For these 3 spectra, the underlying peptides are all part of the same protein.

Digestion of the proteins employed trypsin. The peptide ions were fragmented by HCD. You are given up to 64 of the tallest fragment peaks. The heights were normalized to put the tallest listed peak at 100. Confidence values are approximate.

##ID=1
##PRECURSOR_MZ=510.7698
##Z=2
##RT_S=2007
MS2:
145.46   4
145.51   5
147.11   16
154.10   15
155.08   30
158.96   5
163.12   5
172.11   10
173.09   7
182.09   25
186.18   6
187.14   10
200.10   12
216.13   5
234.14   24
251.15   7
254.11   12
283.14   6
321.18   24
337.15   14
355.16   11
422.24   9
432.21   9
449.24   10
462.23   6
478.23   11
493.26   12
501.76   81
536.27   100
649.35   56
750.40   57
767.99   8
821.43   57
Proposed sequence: QAATLSQSSK (almost certain, 99%)
Identified fragments:
- y1, 147.11
- int AT-H2O, 155.08
- a2, 172.11
- int AT, 173.09
- b2-H2O, 182.09
- b2, 200.10
- y2-H2O, 216.13
- y2, 234.14
- b3-NH3, 254.11
- y3, 321.18
- b4-NH3, 355.16
- y4-NH3, 432.21
- y4, 449.24
- prec-H2O²⁺, 501.76
- y5, 536.27
- y6, 649.35
- y7, 750.40
- y8, 821.43

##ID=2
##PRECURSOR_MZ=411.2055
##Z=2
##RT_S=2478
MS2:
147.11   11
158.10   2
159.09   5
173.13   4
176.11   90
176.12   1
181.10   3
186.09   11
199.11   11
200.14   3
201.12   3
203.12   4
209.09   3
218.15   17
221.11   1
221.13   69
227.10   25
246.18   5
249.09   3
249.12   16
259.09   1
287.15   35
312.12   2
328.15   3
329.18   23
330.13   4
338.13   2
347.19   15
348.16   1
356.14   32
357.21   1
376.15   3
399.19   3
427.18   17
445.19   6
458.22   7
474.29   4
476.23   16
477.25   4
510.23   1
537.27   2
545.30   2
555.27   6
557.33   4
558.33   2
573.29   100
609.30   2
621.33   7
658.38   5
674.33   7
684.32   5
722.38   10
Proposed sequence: FTPEEAK (almost certain, 99%)
Identified fragments:
- y1, 147.11
- int TP-H2O, 181.10
- int TP, 199.11
- y2-H2O, 200.14
- y2-NH3, 201.12
- int PE-H2O, 209.09
- y2, 218.15
- a2, 221.13
- int PE, 227.10
- b2, 249.12
- int EE, 259.09
- y5²⁺, 287.15
- int EEA-H2O, 312.12
- int TPE, 328.15
- y3-H2O, 329.18
- int EEA, 330.13
- int PEE-H2O, 338.13
- y3, 347.19
- int PEE, 356.14
- int PEEA, 427.18
- y4-H2O, 458.22
- y4, 476.23
- y5-H2O, 555.27
- y5, 573.29
- y6, 674.33
Probably mixed in: VTM[Oxidation]VEVK, charge 2, m/z 411.23; its peaks: y2 246.18, b3 348.16, y4 474.29, y5 621.33, y6 722.38

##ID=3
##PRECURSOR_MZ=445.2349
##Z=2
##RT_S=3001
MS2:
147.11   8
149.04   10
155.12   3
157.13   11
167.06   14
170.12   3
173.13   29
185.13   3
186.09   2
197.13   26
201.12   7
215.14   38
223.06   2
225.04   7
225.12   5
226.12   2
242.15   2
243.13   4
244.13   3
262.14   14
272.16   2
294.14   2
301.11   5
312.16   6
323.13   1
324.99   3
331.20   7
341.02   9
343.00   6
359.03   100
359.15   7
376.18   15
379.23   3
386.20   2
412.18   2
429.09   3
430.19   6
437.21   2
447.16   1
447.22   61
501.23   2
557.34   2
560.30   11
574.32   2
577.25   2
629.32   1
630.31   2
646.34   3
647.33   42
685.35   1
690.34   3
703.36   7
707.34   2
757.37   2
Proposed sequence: EISIANDK (almost certain, 99%)
Identified fragments:
- y1, 147.11
- int IA-CO, 157.13
- int IS-CO, 173.13
- int IA, 185.13
- int AN, 186.09
- int IS, 201.12
- a2, 215.14
- b2-H2O, 225.12
- b2, 243.13
- y2-H2O, 244.13
- y2, 262.14
- int SIA, 272.16
- int AND, 301.11
- b3-H2O, 312.16
- y3-NH3, 359.15
- y3, 376.18
- int SIAN, 386.20
- y4-NH3, 430.19
- y4, 447.22
- y5, 560.30
- y6-NH3, 630.31
- y6, 647.33

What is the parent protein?
Putative methyl accepting chemotaxis protein (Bd1873, Q6MLY0, Bdellovibrio bacteriovorus).

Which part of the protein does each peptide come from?
FTPEEAK (129-135), EISIANDK (198-205), QAATLSQSSK (306-315).

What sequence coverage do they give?
25 of 349 residues (7%).